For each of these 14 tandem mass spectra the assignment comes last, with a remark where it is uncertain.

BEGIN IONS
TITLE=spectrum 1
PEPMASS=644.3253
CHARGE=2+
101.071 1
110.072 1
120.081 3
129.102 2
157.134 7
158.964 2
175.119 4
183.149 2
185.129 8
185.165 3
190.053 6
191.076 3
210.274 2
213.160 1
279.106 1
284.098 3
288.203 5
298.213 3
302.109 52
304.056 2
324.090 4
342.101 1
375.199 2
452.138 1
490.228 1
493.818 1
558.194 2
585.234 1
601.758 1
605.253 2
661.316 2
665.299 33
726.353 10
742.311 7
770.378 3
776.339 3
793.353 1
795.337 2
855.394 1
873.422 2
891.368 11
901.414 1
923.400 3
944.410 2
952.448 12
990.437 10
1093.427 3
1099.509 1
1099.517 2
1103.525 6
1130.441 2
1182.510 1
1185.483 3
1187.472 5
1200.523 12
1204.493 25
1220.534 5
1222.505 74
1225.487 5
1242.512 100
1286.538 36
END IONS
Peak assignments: y1 +R at 175.119, y2 +I at 288.203, y5 +EED at 661.316, y6 +D at 776.339, y7 +D at 891.368, y8 +V at 990.437, y9 +I at 1103.525, b2 +AI at 185.129, b3 +I at 298.213, a2 at 157.134
Possible identities:
* AIIVDDEEDIR, probability 0.90
Explained intensity: 12%
Cleavages seen: 7 of 10
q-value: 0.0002
Precursor neutral mass: 1286.636 Da

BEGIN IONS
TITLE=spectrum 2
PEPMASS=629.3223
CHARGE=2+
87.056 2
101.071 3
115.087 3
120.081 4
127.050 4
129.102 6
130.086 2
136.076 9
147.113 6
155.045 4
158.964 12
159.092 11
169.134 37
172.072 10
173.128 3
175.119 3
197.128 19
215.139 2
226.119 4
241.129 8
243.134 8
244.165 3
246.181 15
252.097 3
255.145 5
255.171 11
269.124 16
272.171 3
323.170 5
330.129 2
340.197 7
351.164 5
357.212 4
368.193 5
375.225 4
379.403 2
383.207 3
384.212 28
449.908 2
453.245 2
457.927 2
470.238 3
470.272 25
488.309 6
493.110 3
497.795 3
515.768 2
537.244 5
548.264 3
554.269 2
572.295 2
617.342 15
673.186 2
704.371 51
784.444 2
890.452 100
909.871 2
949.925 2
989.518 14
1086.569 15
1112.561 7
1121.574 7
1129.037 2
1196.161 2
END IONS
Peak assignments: y1 +R at 175.119, y2 +P at 272.171, y4 +PT at 470.272, y5 +F at 617.342, y6 +S at 704.371, y7 +W at 890.452, y8 +V at 989.518, y9 +P at 1086.569, b2 +GN at 172.072, b3 +P at 269.124, b4 +V at 368.193, b5 +W at 554.269, y2-NH3 at 255.145, y4-NH3 at 453.245, b2-NH3 at 155.045, b3-NH3 at 252.097, b4-NH3 at 351.164, b5-NH3 at 537.244, a3 at 241.129, a4 at 340.197, internal-PV-CO at 169.134, internal-PV at 197.128, internal-PVW at 383.207, internal-PVWS at 470.238, imm(N) at 87.056, imm(F) at 120.081, imm(W) at 159.092
Possible identities:
* GNPVWSFPTPR, probability 0.99
Explained intensity: 67%
Cleavages seen: 8 of 10
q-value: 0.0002
Precursor neutral mass: 1256.630 Da

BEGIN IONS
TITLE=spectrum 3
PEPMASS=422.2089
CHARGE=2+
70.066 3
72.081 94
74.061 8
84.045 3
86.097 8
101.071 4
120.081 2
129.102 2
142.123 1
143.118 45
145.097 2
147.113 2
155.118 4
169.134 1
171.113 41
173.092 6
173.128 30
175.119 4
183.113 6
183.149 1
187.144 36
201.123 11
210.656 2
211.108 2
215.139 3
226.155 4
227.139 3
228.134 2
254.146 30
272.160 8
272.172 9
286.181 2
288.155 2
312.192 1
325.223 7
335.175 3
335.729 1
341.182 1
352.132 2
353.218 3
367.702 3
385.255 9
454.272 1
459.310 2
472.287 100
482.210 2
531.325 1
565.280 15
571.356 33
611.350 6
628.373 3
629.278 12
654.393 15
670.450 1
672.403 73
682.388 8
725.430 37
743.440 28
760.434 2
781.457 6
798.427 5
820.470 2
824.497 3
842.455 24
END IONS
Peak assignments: y1 +K at 147.113, y3 +GM at 335.175, y4 +M(ox) at 482.210, y5 +F at 629.278, b2 +TI at 215.139, y1-H2O at 129.102, y5-CH4SO at 565.280, a1 at 74.061, a2 at 187.144, imm(L/I) at 86.097, imm(F) at 120.081
Possible identities:
* TIFM(ox)GMK, probability 0.80
* TIFMGM(ox)K, probability 0.10
Same sequence; the site is what is uncertain.
Precursor neutral mass: 842.403 Da

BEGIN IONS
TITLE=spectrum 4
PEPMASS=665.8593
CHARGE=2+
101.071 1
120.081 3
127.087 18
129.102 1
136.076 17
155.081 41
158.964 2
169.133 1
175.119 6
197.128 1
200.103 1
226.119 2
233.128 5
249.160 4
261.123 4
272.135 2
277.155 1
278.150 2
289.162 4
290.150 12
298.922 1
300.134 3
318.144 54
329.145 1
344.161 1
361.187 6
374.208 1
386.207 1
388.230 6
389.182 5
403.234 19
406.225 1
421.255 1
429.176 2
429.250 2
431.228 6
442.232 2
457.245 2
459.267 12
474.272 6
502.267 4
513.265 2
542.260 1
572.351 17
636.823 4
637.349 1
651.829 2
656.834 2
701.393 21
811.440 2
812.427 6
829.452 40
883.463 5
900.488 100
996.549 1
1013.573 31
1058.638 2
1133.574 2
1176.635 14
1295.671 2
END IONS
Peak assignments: y1 +R at 175.119, y2 +N at 289.162, y3 +V at 388.230, y4 +A at 459.267, y5 +I at 572.351, y6 +E at 701.393, y7 +Q at 829.452, y8 +A at 900.488, y9 +I at 1013.573, y10 +Y at 1176.635, y11++ +P at 637.349, b2 +GP at 155.081, b3 +Y at 318.144, b4 +I at 431.228, b5 +A at 502.267, y2-NH3 at 272.135, y7-H2O at 811.440, y7-NH3 at 812.427, y7-H2O++ at 406.225, y8-NH3 at 883.463, y8-NH3++ at 442.232, y9-NH3 at 996.549, b3-H2O at 300.134, a2 at 127.087, a3 at 290.150, a4 at 403.234, a5 at 474.272, internal-AQ at 200.103, internal-PY-CO at 233.128, internal-YI-CO at 249.160, internal-PY at 261.123, internal-YI at 277.155, internal-AQE at 329.145, internal-PYI at 374.208, imm(Q) at 101.071, imm(Y) at 136.076
Possible identities:
* GPYIAQEIAVNR, probability 0.99
Explained intensity: 90%
Cleavages seen: 11 of 11
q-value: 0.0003
Precursor neutral mass: 1329.704 Da

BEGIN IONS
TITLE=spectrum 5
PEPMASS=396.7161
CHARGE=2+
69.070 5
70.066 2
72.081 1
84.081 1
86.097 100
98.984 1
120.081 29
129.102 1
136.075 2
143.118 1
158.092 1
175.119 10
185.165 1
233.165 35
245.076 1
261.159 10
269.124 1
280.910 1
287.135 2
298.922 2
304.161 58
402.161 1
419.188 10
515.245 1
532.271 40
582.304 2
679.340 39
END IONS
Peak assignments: -
Possible identities: none found
Precursor neutral mass: 791.418 Da

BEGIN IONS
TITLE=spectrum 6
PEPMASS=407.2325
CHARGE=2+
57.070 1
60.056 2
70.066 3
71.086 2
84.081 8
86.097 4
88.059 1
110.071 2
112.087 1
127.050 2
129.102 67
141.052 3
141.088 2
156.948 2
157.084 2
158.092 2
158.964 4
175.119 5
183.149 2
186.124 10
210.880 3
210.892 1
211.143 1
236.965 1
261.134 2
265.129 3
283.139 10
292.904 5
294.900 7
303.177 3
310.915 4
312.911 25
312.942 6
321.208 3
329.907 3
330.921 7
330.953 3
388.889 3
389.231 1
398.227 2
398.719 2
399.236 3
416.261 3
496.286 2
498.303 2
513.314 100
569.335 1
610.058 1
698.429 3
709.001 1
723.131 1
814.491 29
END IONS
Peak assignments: -
Possible identities: no confident match
Precursor neutral mass: 812.450 Da

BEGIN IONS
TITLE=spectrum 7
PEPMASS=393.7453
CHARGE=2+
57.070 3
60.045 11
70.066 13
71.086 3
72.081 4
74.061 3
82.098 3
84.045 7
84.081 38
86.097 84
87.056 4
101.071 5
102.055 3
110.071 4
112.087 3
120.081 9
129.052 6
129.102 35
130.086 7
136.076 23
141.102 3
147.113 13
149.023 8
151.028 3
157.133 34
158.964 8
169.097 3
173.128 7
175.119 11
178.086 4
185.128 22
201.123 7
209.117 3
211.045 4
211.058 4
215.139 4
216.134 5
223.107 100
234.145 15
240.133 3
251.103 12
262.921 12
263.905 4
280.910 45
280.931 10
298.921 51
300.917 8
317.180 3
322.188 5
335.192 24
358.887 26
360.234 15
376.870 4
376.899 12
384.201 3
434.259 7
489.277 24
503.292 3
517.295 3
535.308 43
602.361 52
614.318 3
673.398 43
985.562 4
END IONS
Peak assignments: y1 +K at 147.113, y3 +RG at 360.234, y4 +E at 489.277, y5 +I at 602.361, b2 +AI at 185.128, y1-H2O at 129.102, y1-NH3 at 130.086, a2 at 157.133, imm(E-H2O) at 84.045, imm(K-NH3) at 84.081, imm(L/I) at 86.097, imm(E) at 102.055, imm(R-NH3) at 112.087
Possible identities:
* AIIERGK, probability 0.50
Precursor neutral mass: 785.476 Da

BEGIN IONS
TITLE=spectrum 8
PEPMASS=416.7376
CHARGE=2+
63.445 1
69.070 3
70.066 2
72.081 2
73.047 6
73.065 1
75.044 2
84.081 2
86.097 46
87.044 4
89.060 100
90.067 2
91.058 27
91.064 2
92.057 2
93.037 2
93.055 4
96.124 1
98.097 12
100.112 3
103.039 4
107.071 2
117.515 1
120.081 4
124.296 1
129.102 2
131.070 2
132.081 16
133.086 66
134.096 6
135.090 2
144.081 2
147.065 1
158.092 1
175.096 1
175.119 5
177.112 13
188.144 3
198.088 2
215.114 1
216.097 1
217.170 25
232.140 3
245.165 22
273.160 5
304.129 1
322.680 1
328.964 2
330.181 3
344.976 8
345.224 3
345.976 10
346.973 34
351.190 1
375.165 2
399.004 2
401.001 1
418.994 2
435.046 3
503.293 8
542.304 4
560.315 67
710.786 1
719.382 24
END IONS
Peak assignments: -
Possible identities: no confident match
Precursor neutral mass: 831.461 Da

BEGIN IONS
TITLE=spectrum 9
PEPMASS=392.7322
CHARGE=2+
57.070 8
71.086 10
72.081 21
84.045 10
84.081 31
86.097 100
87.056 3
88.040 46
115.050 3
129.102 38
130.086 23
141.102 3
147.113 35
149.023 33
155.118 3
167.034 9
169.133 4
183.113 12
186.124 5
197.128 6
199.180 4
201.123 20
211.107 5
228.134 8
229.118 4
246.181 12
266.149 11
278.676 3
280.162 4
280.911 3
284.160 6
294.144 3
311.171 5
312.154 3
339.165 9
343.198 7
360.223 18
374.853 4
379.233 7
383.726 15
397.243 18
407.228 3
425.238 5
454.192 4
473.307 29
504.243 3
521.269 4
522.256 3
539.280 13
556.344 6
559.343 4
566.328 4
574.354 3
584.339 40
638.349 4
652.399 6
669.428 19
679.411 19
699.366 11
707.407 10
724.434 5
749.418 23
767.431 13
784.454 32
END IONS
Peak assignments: -
Possible identities: none found
Precursor neutral mass: 783.450 Da

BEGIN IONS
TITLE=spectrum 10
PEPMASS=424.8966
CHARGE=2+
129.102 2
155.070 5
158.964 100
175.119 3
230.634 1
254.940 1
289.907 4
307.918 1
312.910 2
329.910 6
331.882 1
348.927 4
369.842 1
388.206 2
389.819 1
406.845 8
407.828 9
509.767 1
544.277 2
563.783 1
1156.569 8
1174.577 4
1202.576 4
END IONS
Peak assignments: -
Possible identities: unassigned
Precursor neutral mass: 847.779 Da

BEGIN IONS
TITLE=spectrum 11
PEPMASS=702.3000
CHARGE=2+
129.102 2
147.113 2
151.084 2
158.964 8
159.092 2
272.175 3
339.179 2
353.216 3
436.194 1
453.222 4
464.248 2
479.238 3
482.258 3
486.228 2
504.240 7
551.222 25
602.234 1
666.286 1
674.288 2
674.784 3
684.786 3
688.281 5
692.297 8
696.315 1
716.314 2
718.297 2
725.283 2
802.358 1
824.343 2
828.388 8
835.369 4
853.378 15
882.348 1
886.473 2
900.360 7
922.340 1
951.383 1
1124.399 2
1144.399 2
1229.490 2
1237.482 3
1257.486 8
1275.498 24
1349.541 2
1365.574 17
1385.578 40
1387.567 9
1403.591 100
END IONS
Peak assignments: -
Possible identities: none found
Precursor neutral mass: 1402.585 Da

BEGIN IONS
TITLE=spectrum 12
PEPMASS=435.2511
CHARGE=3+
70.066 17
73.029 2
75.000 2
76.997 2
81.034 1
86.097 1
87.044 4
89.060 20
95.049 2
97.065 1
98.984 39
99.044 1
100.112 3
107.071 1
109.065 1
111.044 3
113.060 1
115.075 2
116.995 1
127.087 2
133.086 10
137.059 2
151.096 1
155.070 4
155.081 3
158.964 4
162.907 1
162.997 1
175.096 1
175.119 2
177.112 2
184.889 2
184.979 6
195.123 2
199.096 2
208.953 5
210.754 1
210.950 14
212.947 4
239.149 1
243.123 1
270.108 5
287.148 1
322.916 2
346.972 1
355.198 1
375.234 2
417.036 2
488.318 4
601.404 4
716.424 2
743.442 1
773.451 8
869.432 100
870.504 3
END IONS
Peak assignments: -
Possible identities: no peptide assigned
Precursor neutral mass: 1302.731 Da

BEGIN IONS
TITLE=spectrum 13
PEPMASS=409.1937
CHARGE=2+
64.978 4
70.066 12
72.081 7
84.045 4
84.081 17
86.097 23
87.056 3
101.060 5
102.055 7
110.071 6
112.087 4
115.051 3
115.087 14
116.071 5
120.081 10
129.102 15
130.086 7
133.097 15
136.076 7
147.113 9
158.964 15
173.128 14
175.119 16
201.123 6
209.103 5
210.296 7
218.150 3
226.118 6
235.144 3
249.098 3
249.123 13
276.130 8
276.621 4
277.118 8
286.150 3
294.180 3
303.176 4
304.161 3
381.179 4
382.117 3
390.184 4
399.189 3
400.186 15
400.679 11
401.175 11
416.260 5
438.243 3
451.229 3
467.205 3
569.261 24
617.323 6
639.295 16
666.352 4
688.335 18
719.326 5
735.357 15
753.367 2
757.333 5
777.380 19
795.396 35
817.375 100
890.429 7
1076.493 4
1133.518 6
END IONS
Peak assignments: -
Possible identities: unassigned
Precursor neutral mass: 816.373 Da

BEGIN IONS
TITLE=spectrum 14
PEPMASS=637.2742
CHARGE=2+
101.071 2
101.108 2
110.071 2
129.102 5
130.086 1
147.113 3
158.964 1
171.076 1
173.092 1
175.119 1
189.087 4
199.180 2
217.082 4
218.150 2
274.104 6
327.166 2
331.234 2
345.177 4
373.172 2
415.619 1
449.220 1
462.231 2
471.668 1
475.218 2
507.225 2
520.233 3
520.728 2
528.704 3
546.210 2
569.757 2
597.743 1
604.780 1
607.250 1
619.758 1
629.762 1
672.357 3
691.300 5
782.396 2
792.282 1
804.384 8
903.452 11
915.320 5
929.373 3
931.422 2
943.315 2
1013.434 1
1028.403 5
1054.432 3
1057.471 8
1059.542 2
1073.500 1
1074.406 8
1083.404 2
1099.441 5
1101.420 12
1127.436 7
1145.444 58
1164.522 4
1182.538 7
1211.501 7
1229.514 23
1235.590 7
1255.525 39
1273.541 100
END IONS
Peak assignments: -
Possible identities: no confident match
Precursor neutral mass: 1272.534 Da

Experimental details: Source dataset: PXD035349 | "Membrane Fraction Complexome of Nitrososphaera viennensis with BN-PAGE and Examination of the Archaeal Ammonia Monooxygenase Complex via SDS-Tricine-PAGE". The sample under study is from Nitrososphaera viennensis EN76. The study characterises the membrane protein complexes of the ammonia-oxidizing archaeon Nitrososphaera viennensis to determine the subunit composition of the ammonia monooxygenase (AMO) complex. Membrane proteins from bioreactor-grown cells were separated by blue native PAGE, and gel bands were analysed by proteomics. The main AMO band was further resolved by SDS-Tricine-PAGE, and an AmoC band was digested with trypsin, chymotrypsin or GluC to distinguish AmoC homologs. Membrane fractions were isolated by ultracentrifugation, solubilised with DDM and separated by 3-12% BN-PAGE or 15% SDS-Tricine-PAGE. Gel bands were reduced, alkylated and digested with trypsin, chymotrypsin or GluC, then desalted on C18 StageTips. Analysis by nanoLC-MS/MS on a Q Exactive HF-X with HCD. The proteins had been digested by trypsin. Fragment m/z values are singly charged equivalents where a charge could be assigned, and as recorded otherwise.